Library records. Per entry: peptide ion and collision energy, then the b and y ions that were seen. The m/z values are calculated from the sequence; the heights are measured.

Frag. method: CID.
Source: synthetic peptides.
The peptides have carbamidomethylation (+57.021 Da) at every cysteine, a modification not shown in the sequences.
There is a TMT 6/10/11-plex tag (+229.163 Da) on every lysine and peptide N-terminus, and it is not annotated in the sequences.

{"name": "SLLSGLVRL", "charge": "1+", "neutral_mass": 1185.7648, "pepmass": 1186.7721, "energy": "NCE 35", "data": [[1055.68, 100.0, "b8+"], [899.58, 52.0, "b7+"], [800.51, 49.0, "b6+"], [687.42, 22.0, "b5+"], [543.37, 16.0, "b3+"], [630.40, 15.0, "b4+"], [430.29, 7.0, "b2+"], [870.58, 6.0, "y8+"], [557.38, 4.0, "y5+"], [757.49, 4.0, "y7+"], [644.41, 2.0, "y6+"]]}

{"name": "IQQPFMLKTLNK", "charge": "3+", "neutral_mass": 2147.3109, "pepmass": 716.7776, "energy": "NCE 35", "data": [[775.48, 100.0, "y9++"], [903.54, 60.3, "y11++"], [599.37, 33.3, "b3+"], [704.45, 23.8, "y4+"], [471.31, 22.2, "b2+"], [343.25, 20.6, "b1+"], [722.94, 19.0, "b8++"], [773.47, 19.0, "b9++"], [830.01, 17.5, "b10++"], [839.51, 17.5, "y10++"], [887.03, 17.5, "b11++"], [490.32, 15.9, "y2+"], [531.36, 14.3, "y5++"], [603.40, 14.3, "y3+"], [376.28, 12.7, "y1+"], [587.90, 12.7, "y6++"], [974.53, 12.7, "b6+"], [653.42, 11.1, "y7++"], [1061.71, 7.9, "y5+"], [1087.62, 7.9, "b7+"], [696.42, 6.3, "b4+"], [843.49, 6.3, "b5+"], [1174.79, 6.3, "y6+"], [1549.95, 4.8, "y9+"], [726.95, 3.2, "y8++"], [1305.83, 1.6, "y7+"]]}

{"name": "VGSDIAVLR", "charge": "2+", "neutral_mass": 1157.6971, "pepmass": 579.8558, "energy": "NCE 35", "data": [[588.32, 100.0, "b4+"], [871.51, 50.0, "b7+"], [830.47, 42.0, "y8+"], [772.44, 34.0, "b6+"], [984.59, 32.0, "b8+"], [329.24, 14.0, "b1+"], [701.40, 14.0, "b5+"], [386.26, 12.0, "b2+"], [473.29, 12.0, "b3+"], [175.12, 10.0, "y1+"], [773.45, 10.0, "y7+"], [288.20, 5.0, "y2+"], [458.31, 5.0, "y4+"], [387.27, 3.0, "y3+"], [686.42, 3.0, "y6+"], [229.66, 2.0, "y4++"]]}

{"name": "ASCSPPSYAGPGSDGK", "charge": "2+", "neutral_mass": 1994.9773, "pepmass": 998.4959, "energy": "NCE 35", "data": [[433.30, 100.0, "y2+"], [1563.69, 85.0, "b14+"], [1361.64, 57.0, "b12+"], [846.45, 49.0, "y7+"], [1150.54, 44.0, "b9+"], [635.30, 42.0, "b4+"], [917.49, 34.0, "y8+"], [548.27, 31.0, "b3+"], [789.43, 27.0, "y6+"], [1079.50, 26.0, "b8+"], [1207.56, 24.0, "b10+"], [1080.55, 20.0, "y9+"], [916.44, 15.0, "b7+"], [1264.64, 14.0, "y11+"], [1448.67, 14.0, "b13+"], [1167.58, 9.0, "y10+"], [692.38, 7.0, "y5+"], [1695.78, 6.0, "y15+"], [388.24, 5.0, "b2+"], [301.21, 4.0, "b1+"], [732.35, 4.0, "b5+"], [1608.75, 4.0, "y14+"], [376.28, 3.0, "y1+"], [829.41, 3.0, "b6+"], [632.82, 2.0, "y11++"], [724.86, 2.0, "y13++"], [804.88, 2.0, "y14++"], [1620.72, 2.0, "b15+"], [848.40, 1.0, "y15++"]]}

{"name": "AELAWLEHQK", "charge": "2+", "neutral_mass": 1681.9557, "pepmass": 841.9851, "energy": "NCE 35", "data": [[614.37, 100.0, "b4+"], [641.39, 85.0, "y3+"], [1042.58, 82.0, "b7+"], [1069.60, 73.0, "y6+"], [800.45, 72.0, "b5+"], [883.52, 64.0, "y5+"], [543.33, 62.0, "b3+"], [770.44, 62.0, "y4+"], [430.25, 60.0, "b2+"], [913.53, 57.0, "b6+"], [1140.64, 52.0, "y7+"], [504.33, 49.0, "y2+"], [376.28, 44.0, "y1+"], [1179.64, 31.0, "b8+"], [1253.72, 31.0, "y8+"], [1307.69, 25.0, "b9+"], [1382.76, 17.0, "y9+"], [301.21, 13.0, "b1+"], [654.35, 12.0, "b9++"], [627.36, 6.0, "y8++"], [691.89, 6.0, "y9++"], [442.26, 3.0, "y5++"], [570.82, 3.0, "y7++"], [590.32, 3.0, "b8++"], [535.30, 2.0, "y6++"]]}

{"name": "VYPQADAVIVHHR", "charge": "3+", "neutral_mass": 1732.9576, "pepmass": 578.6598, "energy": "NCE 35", "data": [[661.39, 100.0, "y5+"], [548.31, 84.0, "y4+"], [492.30, 67.0, "b2+"], [449.24, 55.0, "y3+"], [717.41, 35.0, "b4+"], [780.43, 32.0, "b12++"], [760.46, 29.0, "y6+"], [788.45, 29.0, "b5+"], [974.51, 29.0, "b7+"], [416.25, 28.0, "y7++"], [903.48, 28.0, "b6+"], [312.18, 22.0, "y2+"], [331.20, 19.0, "y5++"], [711.90, 17.0, "b11++"], [1073.58, 16.0, "b8+"], [831.49, 15.0, "y7+"], [380.73, 14.0, "y6++"], [946.52, 14.0, "y8+"], [473.76, 11.0, "y8++"], [274.66, 10.0, "y4++"], [175.12, 9.0, "y1+"], [329.24, 9.0, "b1+"], [225.12, 7.0, "y3++"], [509.28, 7.0, "y9++"], [621.84, 6.0, "y11++"], [703.37, 5.0, "y12++"], [1285.74, 5.0, "b10+"], [589.35, 4.0, "b3+"], [1017.56, 4.0, "y9+"], [1186.67, 4.0, "b9+"]]}

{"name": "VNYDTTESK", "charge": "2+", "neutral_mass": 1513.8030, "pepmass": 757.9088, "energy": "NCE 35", "data": [[721.37, 100.0, "b4+"], [794.45, 84.0, "y5+"], [1186.58, 53.0, "y8+"], [463.31, 38.0, "y2+"], [1052.51, 28.0, "b7+"], [909.47, 20.0, "y6+"], [443.28, 16.0, "b2+"], [1072.54, 16.0, "y7+"], [693.40, 15.0, "y4+"], [329.24, 14.0, "b1+"], [376.28, 14.0, "y1+"], [1139.54, 12.0, "b8+"], [606.34, 11.0, "b3+"], [822.42, 10.0, "b5+"], [592.35, 9.0, "y3+"], [923.47, 7.0, "b6+"], [593.79, 3.0, "y8++"], [397.73, 2.0, "y5++"]]}

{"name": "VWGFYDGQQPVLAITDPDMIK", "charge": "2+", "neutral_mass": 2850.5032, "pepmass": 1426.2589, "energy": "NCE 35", "data": [[832.48, 100.0, "y5+"], [997.50, 49.0, "b6+"], [1310.64, 41.0, "b9+"], [620.40, 29.0, "y3+"], [1541.88, 24.0, "y12+"], [1855.02, 19.0, "y15+"], [1048.55, 16.0, "y7+"], [1232.68, 15.0, "y9+"], [1161.64, 14.0, "y8+"], [1182.58, 14.0, "b8+"], [572.34, 12.0, "b3+"], [1619.84, 12.0, "b12+"], [1803.96, 12.0, "b14+"], [719.41, 11.0, "b4+"], [1690.88, 11.0, "b13+"], [1506.76, 10.0, "b11+"], [1345.76, 9.0, "y10+"], [882.47, 8.0, "b5+"], [1407.69, 8.0, "b10+"], [947.51, 5.0, "y6+"], [515.32, 4.0, "b2+"], [489.36, 3.0, "y2+"], [1054.52, 3.0, "b7+"], [1669.94, 3.0, "y13+"], [1905.01, 3.0, "b15+"], [735.43, 2.0, "y4+"], [899.50, 2.0, "y14++"], [1970.05, 2.0, "y16+"], [928.01, 1.0, "y15++"], [1067.06, 1.0, "y17++"], [1140.59, 1.0, "y18++"], [1444.83, 1.0, "y11+"]]}